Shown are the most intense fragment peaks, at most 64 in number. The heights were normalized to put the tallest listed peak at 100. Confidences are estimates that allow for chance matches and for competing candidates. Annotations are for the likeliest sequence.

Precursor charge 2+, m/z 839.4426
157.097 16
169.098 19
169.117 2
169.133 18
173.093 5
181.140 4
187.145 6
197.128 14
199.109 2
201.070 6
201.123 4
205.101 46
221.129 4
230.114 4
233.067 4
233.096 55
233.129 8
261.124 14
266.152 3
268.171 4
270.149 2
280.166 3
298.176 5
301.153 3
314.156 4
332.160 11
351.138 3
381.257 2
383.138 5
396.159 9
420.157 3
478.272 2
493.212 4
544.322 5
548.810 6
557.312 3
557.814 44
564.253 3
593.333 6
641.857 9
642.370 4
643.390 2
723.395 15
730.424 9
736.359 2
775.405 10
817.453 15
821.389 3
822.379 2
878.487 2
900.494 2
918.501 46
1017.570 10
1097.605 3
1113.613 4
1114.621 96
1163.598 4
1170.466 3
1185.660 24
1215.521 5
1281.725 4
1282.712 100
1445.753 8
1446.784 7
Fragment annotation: 1282.712 = y12; 1114.621 = y10; 233.096 = b2; 918.501 = y8; 205.101 = a2; 557.814 = y10^2+; 1185.660 = y11; 169.098 = internal PA; 169.133 = internal PV-28; 817.453 = y7; 723.395 = y13^2+; 261.124 = internal YP; 197.128 = internal PV; 332.160 = internal YPA; 1017.570 = y9; 396.159 = b3; 730.424 = y6; 641.857 = y12^2+; 233.129 = internal YP-28; 548.810 = y10-18^2+; 593.333 = y11^2+; 544.322 = y4; 298.176 = internal PVT; 268.171 = y2; 181.140 = y1; 493.212 = b4; 201.123 = internal VT; 1097.605 = y10-17; 280.166 = internal PVT-18; 564.253 = b5; 266.152 = internal PAP; 643.390 = y5; 900.494 = y8-18; 381.257 = y3
Best hit: TMYPAPVTSSVYLSR[Label:13C(6)]
Reliability: high, 90%
Modifications: a heavy SILAC label on R15
Monoisotopic mass: 1676.8539 Da
Precursor error: +10.0 ppm
Bond coverage: 13 of 14
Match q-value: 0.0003
Protein's organism: Homo sapiens
Stretches of unproven order: T1-M2

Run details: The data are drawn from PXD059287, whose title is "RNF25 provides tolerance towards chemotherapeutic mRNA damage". Taxonomy: Homo sapiens. Conditions of this sample: strain: HAP1; material: cells; dose: 5 µM; time: 4 hours; extract: diGly (ubiquitin remnant) peptide enrichment. The protease here was trypsin. Tandem mass spectra were obtained on Q Exactive Plus by means of HCD fragmentation.